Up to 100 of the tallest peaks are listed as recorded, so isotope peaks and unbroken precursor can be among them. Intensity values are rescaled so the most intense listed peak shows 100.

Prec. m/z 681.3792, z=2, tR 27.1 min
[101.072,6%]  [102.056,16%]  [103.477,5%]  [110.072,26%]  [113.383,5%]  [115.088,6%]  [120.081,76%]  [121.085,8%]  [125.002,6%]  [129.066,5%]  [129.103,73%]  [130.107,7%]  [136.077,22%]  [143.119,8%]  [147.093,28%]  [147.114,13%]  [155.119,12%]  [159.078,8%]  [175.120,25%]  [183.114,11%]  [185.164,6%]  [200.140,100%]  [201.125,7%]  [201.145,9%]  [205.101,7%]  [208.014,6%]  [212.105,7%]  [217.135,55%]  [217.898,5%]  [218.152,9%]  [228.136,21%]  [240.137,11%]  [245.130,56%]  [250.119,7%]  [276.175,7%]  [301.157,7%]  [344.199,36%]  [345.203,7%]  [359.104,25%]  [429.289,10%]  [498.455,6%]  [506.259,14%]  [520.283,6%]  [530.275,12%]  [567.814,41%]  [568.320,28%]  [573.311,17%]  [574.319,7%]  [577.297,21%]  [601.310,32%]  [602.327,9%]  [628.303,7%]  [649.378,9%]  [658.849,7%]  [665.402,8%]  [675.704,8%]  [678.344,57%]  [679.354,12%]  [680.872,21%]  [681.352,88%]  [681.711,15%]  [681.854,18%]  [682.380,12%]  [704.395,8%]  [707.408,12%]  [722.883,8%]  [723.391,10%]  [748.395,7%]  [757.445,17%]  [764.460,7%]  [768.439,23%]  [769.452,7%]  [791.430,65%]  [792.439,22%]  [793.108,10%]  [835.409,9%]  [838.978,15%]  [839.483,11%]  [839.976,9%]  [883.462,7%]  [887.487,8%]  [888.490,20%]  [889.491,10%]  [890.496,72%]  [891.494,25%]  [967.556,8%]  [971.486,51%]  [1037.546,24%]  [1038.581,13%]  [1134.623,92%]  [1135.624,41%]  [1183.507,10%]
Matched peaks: y1+ +K (147.11), y5+ (506.26), y6+ +A (577.30), y7+ +T (678.34), y8+ +I (791.43), y9+ +V (890.50), y11+ +PF (1134.62), y11++ (567.81), b2+ +NI (228.14), y1-H2O+ (129.10), b7-NH3+ (768.44), a2+ (200.14), int. PF-CO (217.14), int. PF (245.13), int. PFV (344.20), immonium F (120.08), immonium F M+1 (121.09), y1-H2O+ M+1 (130.11), a2+ M+1 (201.15), int. PFV M+1 (345.20), y11++ M+1 (568.32), y7+ M+1 (679.35), y8+ M+1 (792.44), y9+ M+1 (891.49), y11+ M+1 (1135.62)
Proposed peptide: NIPFVITAANSSK
P(correct): 99%
Modifications: none; Formula: C61H100N16O19; Mass error: +6.4 ppm; Explained intensity: 53%; Bond coverage: 7 of 12; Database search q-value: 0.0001; From protein: Leu/Ile/Val-binding protein family signature (DEACI_1620, A0A8S0XWE0); Protein positions: 134-146; Species: Acididesulfobacillus acetoxydans; Order not shown by the fragments: N1-I2, P3-F4, A9-S12

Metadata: Sample from Acididesulfobacillus acetoxydans. The sample: strain: DSM 29876; material: cells; medium: anoxic basal medium with glycerol and yeast extract; time: mid-exponential phase; treatment: sulfate as electron acceptor (20 mM sulfate). The protease here was trypsin. Setup: Orbitrap Exploris 480, HCD.